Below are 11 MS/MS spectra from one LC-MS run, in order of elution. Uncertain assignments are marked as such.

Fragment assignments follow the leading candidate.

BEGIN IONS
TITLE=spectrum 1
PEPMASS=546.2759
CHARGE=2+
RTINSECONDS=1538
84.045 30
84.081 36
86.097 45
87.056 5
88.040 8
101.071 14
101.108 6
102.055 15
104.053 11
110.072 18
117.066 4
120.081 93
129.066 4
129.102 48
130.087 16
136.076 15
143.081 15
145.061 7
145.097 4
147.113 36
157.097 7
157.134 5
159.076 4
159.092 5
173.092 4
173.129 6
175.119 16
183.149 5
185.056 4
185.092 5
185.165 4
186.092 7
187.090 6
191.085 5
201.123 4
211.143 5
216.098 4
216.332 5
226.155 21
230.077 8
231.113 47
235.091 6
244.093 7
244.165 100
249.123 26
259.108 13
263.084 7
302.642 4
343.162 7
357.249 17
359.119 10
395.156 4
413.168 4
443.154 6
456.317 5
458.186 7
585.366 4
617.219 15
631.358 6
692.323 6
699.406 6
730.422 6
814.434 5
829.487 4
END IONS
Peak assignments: 147.113 = y1; 244.165 = y2; 357.249 = y3; 456.317 = y4; 585.366 = y5; 699.406 = y6; 814.434 = y7; 129.102 = y1-H2O; 130.087 = y1-NH3; 226.155 = y2-H2O; 259.108 = b2-H2O; 617.219 = b5-H2O; 102.055 = a1; 249.123 = a2; 183.149 = LP-CO internal; 211.143 = LP internal; 216.098 = NE-CO internal; 230.077 = DN internal; 244.093 = NE internal; 343.162 = NEV internal; 359.119 = DNE internal; 458.186 = DNEV internal; 84.045 = Imm-E-H2O; 84.081 = Imm-K-NH3; 86.097 = Imm-L/I; 87.056 = Imm-N; 88.040 = Imm-D; 101.108 = Imm-K; 120.081 = Imm-F
Ranking:
1) EFDNEVLPK selected as M+1: 99%
Modified residues: none; Calculated mass: 1089.5342 Da; Protein's organism: Echinococcus multilocularis

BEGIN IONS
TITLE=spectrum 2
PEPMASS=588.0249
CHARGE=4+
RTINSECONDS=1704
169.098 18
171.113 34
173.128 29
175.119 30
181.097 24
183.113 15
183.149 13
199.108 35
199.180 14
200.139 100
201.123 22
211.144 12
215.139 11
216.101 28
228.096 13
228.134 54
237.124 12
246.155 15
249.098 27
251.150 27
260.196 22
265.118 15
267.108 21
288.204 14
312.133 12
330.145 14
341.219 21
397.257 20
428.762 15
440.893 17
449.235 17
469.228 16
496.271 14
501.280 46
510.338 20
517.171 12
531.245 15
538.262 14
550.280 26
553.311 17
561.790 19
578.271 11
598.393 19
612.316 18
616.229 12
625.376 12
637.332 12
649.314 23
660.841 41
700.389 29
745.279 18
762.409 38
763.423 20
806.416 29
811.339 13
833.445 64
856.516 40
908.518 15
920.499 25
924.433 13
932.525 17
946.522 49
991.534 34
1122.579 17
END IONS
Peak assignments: 260.196 = y2; 397.257 = y3; 510.338 = y4; 625.376 = y5; 920.499 = y8; 991.534 = y9; 496.271 = y9++; 1122.579 = y10; 561.790 = y10++; 612.316 = y11++; 660.841 = y12++; 440.893 = y12+++; 517.171 = b5-H2O; 745.279 = b7-H2O
Ranking:
1) DGTC(+57.02)TVEYTPTMAGTHDIHLK selected as M+2: 90%
Modified residues: carbamidomethylation on C4; Calculated mass: 2346.0620 Da; Protein's organism: Echinococcus multilocularis

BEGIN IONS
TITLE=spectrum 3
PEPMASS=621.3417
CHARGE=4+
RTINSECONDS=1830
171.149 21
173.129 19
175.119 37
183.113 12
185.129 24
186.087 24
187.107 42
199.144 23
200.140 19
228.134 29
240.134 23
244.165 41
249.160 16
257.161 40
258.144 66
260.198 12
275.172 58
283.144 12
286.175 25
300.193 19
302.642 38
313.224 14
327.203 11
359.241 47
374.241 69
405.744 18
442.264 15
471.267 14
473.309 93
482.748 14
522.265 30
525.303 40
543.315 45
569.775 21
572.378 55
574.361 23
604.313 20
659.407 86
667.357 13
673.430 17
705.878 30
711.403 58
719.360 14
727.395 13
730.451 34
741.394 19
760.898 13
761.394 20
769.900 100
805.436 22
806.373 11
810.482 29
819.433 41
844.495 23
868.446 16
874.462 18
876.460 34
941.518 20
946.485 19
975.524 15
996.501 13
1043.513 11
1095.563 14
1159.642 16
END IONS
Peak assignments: 275.172 = y2; 374.241 = y3; 473.309 = y4; 572.378 = y5; 659.407 = y6; 730.451 = y7; 844.495 = y8; 200.140 = b2; 313.224 = b3; 442.264 = b4; 543.315 = b5; 711.403 = b7; 874.462 = b8; 975.524 = b9; 1159.642 = b11; 705.878 = b13++; 741.394 = b14++; 769.900 = b15++; 819.433 = b16++; 876.460 = b17++; 257.161 = y2-H2O; 258.144 = y2-NH3; 183.113 = b2-NH3; 525.303 = b5-H2O; 760.898 = b15-H2O++; 761.394 = b15-NH3++; 946.485 = b19-H2O++; 996.501 = b20-NH3++; 1095.563 = b22-NH3++; 171.149 = VV-CO internal; 185.129 = AL internal; 186.087 = NA internal; 187.107 = SV internal; 199.144 = VV internal; 228.134 = VQ internal; 286.175 = TIA internal; 327.203 = VVQ internal
Ranking:
1) KALETPAYTIAHNAGVNASVVVQK selected as M+1: 99%
Modified residues: none; Calculated mass: 2480.3387 Da; Protein's organism: Echinococcus multilocularis

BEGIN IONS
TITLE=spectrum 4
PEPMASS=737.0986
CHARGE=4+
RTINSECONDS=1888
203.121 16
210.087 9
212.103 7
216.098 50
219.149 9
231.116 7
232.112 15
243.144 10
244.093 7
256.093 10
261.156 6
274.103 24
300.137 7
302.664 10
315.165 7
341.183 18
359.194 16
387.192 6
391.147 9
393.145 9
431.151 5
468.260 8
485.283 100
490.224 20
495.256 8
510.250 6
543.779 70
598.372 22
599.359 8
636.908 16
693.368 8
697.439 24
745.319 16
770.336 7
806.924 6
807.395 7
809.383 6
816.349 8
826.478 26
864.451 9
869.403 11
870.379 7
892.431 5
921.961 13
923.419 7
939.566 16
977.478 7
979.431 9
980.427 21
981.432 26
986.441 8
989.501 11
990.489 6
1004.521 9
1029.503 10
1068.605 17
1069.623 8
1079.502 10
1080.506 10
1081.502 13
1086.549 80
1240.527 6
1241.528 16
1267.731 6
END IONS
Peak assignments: 485.283 = y4; 243.144 = y4++; 598.372 = y5; 697.439 = y6; 826.478 = y7; 939.566 = y8; 1068.605 = y9; 1267.731 = y11; 806.924 = y14++; 864.451 = y15++; 921.961 = y16++; 1029.503 = y18++; 216.098 = b2; 315.165 = b3; 745.319 = b8; 816.349 = b9; 468.260 = y4-NH3; 977.478 = y17-NH3++; 244.093 = GDA internal
Ranking:
1) SQVNGSGDAASQDDESEAKELEVIPNVR selected as M+1: 95%
Modified residues: none; Calculated mass: 2943.3694 Da

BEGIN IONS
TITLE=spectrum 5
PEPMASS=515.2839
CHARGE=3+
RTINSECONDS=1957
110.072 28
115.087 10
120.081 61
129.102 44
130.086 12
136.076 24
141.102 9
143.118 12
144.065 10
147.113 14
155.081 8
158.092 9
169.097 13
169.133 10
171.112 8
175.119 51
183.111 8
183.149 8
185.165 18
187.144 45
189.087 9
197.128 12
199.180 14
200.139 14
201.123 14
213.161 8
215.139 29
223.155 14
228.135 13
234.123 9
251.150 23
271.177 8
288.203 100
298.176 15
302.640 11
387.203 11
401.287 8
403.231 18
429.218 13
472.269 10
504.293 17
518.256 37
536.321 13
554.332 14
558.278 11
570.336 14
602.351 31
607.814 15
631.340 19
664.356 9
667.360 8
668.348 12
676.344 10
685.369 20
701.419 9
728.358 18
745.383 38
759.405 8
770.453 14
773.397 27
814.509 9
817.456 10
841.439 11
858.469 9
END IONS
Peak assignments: 175.119 = y1; 288.203 = y2; 403.231 = y3; 518.256 = y4; 631.340 = y5; 745.383 = y6; 858.469 = y7; 554.332 = b5; 685.369 = b6; 158.092 = y1-NH3; 271.177 = y2-NH3; 728.358 = y6-NH3; 841.439 = y7-NH3; 120.081 = b2-H2O++; 169.097 = b3-NH3++; 536.321 = b5-H2O; 667.360 = b6-H2O; 668.348 = b6-NH3; 504.293 = b9-H2O++; 676.344 = b12-NH3++; 169.133 = PV-CO internal; 197.128 = PV internal; 200.139 = LN-CO internal; 201.123 = VT internal; 228.135 = LN internal; 298.176 = PVT internal; 429.218 = PVTM internal
Ranking:
1) KQPVTMLNIDDLR selected as M+1: 99%
Modified residues: none; Calculated mass: 1541.8236 Da; Protein's organism: Echinococcus multilocularis

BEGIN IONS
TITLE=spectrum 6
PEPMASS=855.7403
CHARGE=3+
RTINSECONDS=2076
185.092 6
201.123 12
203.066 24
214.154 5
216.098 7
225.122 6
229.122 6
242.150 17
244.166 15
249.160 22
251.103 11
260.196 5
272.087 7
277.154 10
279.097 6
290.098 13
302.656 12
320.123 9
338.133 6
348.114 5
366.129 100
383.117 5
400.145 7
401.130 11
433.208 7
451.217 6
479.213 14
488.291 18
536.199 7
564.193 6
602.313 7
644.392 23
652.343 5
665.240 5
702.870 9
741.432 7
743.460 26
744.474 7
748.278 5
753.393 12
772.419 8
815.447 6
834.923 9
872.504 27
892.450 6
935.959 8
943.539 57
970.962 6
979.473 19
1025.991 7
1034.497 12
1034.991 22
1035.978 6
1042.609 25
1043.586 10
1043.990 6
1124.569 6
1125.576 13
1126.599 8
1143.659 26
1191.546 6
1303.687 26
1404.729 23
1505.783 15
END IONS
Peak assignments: 260.196 = y2; 488.291 = y4; 644.392 = y5; 743.460 = y6; 872.504 = y7; 943.539 = y8; 1042.609 = y9; 1143.659 = y10; 1303.687 = y11; 652.343 = y11++; 1404.729 = y12; 702.870 = y12++; 1505.783 = y13; 753.393 = y13++; 834.923 = y14++; 935.959 = y16++; 979.473 = y17++; 203.066 = b2; 366.129 = b3; 479.213 = b4; 970.962 = y17-NH3++; 1034.497 = y18-H2O++; 1034.991 = y18-NH3++; 338.133 = a3; 451.217 = a4; 201.123 = TV internal; 214.154 = LQ-CO internal; 216.098 = QS internal; 242.150 = LQ internal; 249.160 = YL-CO internal; 251.103 = DY-CO internal; 272.087 = SSD-H2O internal; 277.154 = YL internal; 279.097 = DY internal; 290.098 = SSD internal
Ranking:
1) SDYLQSSDYTTC(+57.02)TVAEVRPMLK selected as M+1: 98%
Modified residues: carbamidomethylation on C12; Calculated mass: 2563.1934 Da; Protein's organism: Echinococcus multilocularis

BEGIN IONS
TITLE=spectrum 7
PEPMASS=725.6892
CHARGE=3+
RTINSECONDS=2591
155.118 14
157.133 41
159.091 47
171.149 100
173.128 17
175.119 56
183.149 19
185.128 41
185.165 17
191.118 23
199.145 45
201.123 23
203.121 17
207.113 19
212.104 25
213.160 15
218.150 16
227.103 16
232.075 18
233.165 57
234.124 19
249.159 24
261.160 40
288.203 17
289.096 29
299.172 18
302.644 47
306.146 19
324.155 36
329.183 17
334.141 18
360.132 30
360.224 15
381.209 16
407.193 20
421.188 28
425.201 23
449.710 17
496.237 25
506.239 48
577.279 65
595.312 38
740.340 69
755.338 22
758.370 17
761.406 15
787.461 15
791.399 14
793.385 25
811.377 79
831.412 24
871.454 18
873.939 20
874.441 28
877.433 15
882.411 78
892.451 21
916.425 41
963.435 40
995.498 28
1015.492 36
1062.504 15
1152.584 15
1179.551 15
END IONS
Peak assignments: 218.150 = y2; 506.239 = y4; 577.279 = y5; 740.340 = y6; 811.377 = y7; 882.411 = y8; 995.498 = y9; 261.160 = b2; 421.188 = b3; 916.425 = b8; 1015.492 = b9; 201.123 = y2-NH3; 329.183 = y3-NH3; 233.165 = a2; 306.146 = AAY internal; 324.155 = PPE internal; 360.132 = AC(+57.02)Q internal; 425.201 = PPET internal; 496.237 = PPETA internal; 595.312 = PPETAV internal
Ranking:
1) IFC(+57.02)PPETAVYLAAYAC(+57.02)QAK selected as M+2: 99%
Modified residues: carbamidomethylation on C3 and carbamidomethylation on C16; Calculated mass: 2172.0384 Da; Protein's organism: Echinococcus multilocularis

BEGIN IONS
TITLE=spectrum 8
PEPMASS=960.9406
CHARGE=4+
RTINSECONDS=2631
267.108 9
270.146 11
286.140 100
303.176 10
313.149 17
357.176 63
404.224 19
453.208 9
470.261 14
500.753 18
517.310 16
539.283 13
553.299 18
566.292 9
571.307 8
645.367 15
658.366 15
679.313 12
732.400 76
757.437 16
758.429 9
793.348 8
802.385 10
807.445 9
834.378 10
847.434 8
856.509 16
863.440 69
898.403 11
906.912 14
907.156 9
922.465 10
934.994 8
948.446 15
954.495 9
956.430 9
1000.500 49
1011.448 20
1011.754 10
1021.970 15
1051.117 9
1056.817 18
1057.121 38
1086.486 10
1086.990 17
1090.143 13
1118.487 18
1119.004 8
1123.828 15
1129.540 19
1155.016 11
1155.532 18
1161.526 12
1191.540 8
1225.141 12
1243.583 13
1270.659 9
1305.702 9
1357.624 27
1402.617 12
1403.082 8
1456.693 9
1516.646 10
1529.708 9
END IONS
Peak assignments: 303.176 = y2; 404.224 = y3; 517.310 = y4; 645.367 = y5; 732.400 = y6; 863.440 = y7; 1000.500 = y8; 500.753 = y8++; 1129.540 = y9; 1243.583 = y10; 1357.624 = y11; 679.313 = y11++; 453.208 = y11+++; 1456.693 = y12; 802.385 = y13++; 948.446 = y15++; 1021.970 = y16++; 1086.486 = y17++; 1155.016 = y18++; 1516.646 = y24++; 1057.121 = y25+++; 1090.143 = y26+++; 1123.828 = y27+++; 1161.526 = y28+++; 906.912 = y30++++; 286.140 = b3; 357.176 = b4; 470.261 = b5; 571.307 = b6; 807.445 = b8; 922.465 = b9; 834.378 = b15++; 1118.487 = b19++; 553.299 = b6-H2O; 267.108 = HE internal; 907.156 = y30++++ iso1; 1086.990 = y17++ iso1
Ranking:
1) DVAALTVHDLGC(+57.02)N(+0.98)YHEFYEFVNNEHMSQLTQR selected as M+2: 50%
2) DVAALTVHDLGC(+57.02)NYHEFYEFVNNEHMSQLTQR selected as M+3: 40%
The 1 Da shift has two readings: isotope or deamidation.
Protein's organism: Echinococcus multilocularis

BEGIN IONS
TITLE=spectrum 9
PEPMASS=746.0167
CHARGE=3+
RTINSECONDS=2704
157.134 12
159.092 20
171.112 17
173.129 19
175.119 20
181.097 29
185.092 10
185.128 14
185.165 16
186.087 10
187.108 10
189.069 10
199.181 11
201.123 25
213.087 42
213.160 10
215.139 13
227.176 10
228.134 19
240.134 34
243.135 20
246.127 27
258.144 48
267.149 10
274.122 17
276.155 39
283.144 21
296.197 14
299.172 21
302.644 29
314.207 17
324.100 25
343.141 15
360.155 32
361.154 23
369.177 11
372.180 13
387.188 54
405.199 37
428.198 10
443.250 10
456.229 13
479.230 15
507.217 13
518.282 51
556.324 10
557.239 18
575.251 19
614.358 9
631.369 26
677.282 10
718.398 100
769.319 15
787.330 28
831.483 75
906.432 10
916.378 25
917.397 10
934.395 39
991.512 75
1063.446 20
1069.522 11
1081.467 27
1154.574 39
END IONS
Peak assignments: 276.155 = y2; 405.199 = y3; 518.282 = y4; 631.369 = y5; 718.398 = y6; 831.483 = y7; 991.512 = y8; 1154.574 = y9; 258.144 = b2; 575.251 = b5; 787.330 = b7; 934.395 = b8; 1081.467 = b9; 387.188 = y3-H2O; 240.134 = b2-H2O; 428.198 = b4-H2O; 557.239 = b5-H2O; 769.319 = b7-H2O; 1063.446 = b9-H2O; 173.129 = LS-CO internal; 185.092 = PD-CO internal; 189.069 = GM internal; 199.181 = LL-CO internal; 201.123 = LS internal; 213.087 = PD internal; 215.139 = LE-CO internal; 227.176 = LL internal; 243.135 = LE internal; 246.127 = C(+57.02)L-CO internal; 274.122 = C(+57.02)L internal; 296.197 = LSL-H2O internal; 314.207 = LSL internal; 324.100 = YC(+57.02) internal; 343.141 = C(+57.02)LS-H2O internal; 360.155 = PDF internal; 361.154 = C(+57.02)LS internal; 372.180 = LEE internal; 443.250 = SLLE internal
Ranking:
1) EKGMEPDFFYC(+57.02)LSLLEEK selected as M+1: 99%
Modified residues: carbamidomethylation on C11; Calculated mass: 2234.0275 Da; Protein's organism: Echinococcus multilocularis

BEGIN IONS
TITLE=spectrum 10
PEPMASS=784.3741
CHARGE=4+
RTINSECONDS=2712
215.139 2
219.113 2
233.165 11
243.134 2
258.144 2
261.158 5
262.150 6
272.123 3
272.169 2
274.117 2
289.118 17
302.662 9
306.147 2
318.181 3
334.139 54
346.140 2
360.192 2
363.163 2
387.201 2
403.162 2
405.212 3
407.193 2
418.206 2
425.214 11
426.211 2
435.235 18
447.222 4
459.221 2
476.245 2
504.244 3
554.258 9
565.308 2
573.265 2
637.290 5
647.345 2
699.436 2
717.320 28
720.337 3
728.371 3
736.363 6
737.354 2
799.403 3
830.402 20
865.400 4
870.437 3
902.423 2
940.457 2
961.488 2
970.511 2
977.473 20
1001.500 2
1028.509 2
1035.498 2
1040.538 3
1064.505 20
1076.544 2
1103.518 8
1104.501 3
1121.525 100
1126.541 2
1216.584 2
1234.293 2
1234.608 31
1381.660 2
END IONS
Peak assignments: 435.235 = y3; 637.290 = y5; 736.363 = y6; 865.400 = y7; 1035.498 = y9; 272.123 = b3; 737.354 = b13++; 418.206 = y3-NH3
Ranking:
1) VGDYPVFHKDDTVVDDFFGLEVSDPYR selected as M+3: 90%
Modified residues: none; Calculated mass: 3130.4560 Da; Protein's organism: Echinococcus multilocularis

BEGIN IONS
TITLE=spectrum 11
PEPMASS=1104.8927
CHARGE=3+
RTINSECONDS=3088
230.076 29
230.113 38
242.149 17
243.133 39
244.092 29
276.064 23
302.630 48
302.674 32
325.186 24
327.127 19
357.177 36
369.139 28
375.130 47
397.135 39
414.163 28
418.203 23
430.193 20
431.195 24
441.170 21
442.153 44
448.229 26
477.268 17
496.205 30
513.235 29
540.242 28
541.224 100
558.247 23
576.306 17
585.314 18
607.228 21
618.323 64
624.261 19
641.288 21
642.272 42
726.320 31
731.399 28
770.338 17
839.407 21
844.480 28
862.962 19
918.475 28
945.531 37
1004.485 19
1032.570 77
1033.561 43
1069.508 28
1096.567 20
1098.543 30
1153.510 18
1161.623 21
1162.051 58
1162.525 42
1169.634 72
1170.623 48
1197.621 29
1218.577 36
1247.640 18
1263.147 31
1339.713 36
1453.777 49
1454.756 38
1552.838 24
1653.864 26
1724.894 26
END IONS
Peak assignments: 418.203 = y3; 618.323 = y5; 731.399 = y6; 844.480 = y7; 945.531 = y8; 1032.570 = y9; 1169.634 = y10; 585.314 = y10++; 1339.713 = y12; 1453.777 = y13; 1552.838 = y14; 1653.864 = y15; 1724.894 = y16; 862.962 = y16++; 1197.621 = y22++; 1263.147 = y23++; 230.113 = b2; 558.247 = b5; 576.306 = y10-H2O++; 918.475 = y17-NH3++; 1096.567 = y20-H2O++; 327.127 = b3-H2O; 441.170 = b4-H2O; 442.153 = b4-NH3; 540.242 = b5-H2O; 541.224 = b5-NH3; 641.288 = b6-H2O; 642.272 = b6-NH3; 770.338 = b7-NH3; 1098.543 = p-H2O+++; 230.076 = DN internal; 242.149 = LQ internal; 243.133 = Q(+0.98)L internal; 244.092 = NE internal; 357.177 = LNE internal; 430.193 = TDNV internal; 431.195 = MAID internal
Ranking:
1) QTDNVTQMAIDQ(+0.98)LQATVNGLHSTLLSLNER selected as M+1: 35%
2) QTDNVTQMAIDQLQ(+0.98)ATVNGLHSTLLSLNER selected as M+1: 35%
3) QTDNVTQMAIDQLQATVNGLHSTLLSLNER selected as M+2: 15%
4) something else: 15%
The 1 Da shift has two readings: isotope or deamidation.
Protein's organism: Echinococcus multilocularis

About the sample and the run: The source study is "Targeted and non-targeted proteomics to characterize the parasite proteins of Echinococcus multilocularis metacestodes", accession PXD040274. The biological source of the sample is Echinococcus multilocularis. Sample details: material: metacestode vesicle tissue; method: nanoLC C18, Q Exactive, data-dependent label-free. The protease here was trypsin. Fragmentation was carried out by HCD.